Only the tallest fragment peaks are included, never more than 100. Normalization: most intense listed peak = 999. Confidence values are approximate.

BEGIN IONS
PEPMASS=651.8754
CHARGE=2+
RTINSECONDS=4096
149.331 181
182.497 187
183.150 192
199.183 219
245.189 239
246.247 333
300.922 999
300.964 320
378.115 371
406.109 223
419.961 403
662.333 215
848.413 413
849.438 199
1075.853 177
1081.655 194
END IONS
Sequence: FHTIYWPIIL
Match probability: 0.80
Observed mass: 1301.736 Da
Fragment matches:
y2 245.189
b5 662.333
b6 848.413

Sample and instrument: Recorded for this sample: material: bacterial cells; medium: meat simulation medium; time: exponential growth phase. The digesting enzyme was trypsin. The fragmentation method was HCD, and the measurements were made on Q Exactive HF-X.